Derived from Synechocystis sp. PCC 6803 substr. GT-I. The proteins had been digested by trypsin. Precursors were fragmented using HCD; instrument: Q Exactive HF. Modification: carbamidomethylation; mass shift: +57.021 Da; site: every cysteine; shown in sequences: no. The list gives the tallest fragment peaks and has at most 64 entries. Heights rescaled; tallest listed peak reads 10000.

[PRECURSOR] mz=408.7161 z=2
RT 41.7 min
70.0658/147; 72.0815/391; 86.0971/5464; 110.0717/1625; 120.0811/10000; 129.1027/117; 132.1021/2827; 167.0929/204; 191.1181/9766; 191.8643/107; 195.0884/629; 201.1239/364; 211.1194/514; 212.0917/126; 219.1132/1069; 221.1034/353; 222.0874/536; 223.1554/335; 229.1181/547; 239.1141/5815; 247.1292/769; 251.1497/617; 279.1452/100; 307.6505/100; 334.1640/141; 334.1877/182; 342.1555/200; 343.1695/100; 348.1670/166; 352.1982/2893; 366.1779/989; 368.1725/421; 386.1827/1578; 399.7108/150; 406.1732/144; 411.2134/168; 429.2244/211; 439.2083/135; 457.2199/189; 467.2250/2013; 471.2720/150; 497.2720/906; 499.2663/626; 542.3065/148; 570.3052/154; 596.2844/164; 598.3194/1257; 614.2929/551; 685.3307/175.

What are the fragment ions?
132.1021 y1 +L | 247.1292 y2 +D | 497.2720 y4 +HL | 598.3194 y5 +T | 219.1132 b2 +AF | 457.2199 b4 +TH | 570.3052 b5 +L | 685.3307 b6 +D | 343.1695 b6++ | 229.1181 y2-H2O | 439.2083 b4-H2O | 334.1640 b6-H2O++ | 191.1181 a2 | 429.2244 a4 | 542.3065 a5 | 399.7108 parent-H2O++ | 211.1194 internal TH-CO | 221.1034 internal TH-H2O | 223.1554 internal HL-CO | 239.1141 internal TH | 251.1497 internal HL | 334.1877 internal THL-H2O | 352.1982 internal THL | 366.1779 internal HLD | 368.1725 internal FTH-H2O | 386.1827 internal FTH | 467.2250 internal THLD | 499.2663 internal FTHL | 86.0971 Imm-L/I | 110.0717 Imm-H | 120.0811 Imm-F

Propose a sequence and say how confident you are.
AFTHLDL
Confidence in the match: strong, 95%

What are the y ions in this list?
y1, y2, y4 and y5.

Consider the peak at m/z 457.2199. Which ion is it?
Peak at m/z 457.2199, assigned b4: the first 4 residues (AFTH), charge 1+.

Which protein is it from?
Gamma-glutamyl phosphate reductase 1 (proA1, P54902), residues 427 to 433.